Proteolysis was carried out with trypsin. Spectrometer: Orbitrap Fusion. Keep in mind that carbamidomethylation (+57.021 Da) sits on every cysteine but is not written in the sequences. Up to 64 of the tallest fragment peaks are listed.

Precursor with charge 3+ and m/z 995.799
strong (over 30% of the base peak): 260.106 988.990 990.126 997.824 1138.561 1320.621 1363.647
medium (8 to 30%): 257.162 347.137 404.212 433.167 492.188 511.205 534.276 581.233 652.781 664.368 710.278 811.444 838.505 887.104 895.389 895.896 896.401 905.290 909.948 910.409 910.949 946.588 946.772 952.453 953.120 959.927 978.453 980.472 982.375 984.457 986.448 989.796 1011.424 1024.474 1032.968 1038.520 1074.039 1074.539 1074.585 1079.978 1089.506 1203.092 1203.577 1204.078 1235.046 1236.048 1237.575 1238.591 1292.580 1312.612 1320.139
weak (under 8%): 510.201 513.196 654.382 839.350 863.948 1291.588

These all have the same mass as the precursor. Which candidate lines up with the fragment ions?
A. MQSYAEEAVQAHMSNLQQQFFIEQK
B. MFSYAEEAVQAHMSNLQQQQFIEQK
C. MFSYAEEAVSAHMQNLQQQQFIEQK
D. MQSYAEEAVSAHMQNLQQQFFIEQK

Which one? D, MQSYAEEAVSAHMQNLQQQFFIEQK. A count of matched b and y ions gives 22 for A, 4 for B, 4 for C and 24 for D.

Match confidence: 0.99
Matched peaks: {"257.162": "y2-H2O", "260.106": "b2", "347.137": "b3", "404.212": "y3", "492.188": "b4-H2O", "510.201": "b4", "511.205": "HMQN internal", "534.276": "y8(2+)", "581.233": "b5", "652.781": "b12(2+)", "664.368": "y5", "710.278": "b6", "811.444": "y6", "839.350": "b15(2+)", "895.896": "b16(2+)", "896.401": "b16(2+) isotope", "909.948": "y14(2+)", "959.927": "b17(2+)", "980.472": "y16-NH3(2+)", "988.990": "y16(2+)", "989.796": "precursor-H2O(3+)", "990.126": "precursor-NH3(3+)", "1038.520": "y17(2+)", "1074.039": "y18(2+)", "1074.539": "y18(2+) isotope", "1138.561": "y19(2+)", "1203.092": "y20(2+)", "1235.046": "b21(2+)", "1238.591": "y21(2+)", "1291.588": "b22(2+)", "1320.139": "y22(2+)", "1363.647": "y23(2+)"}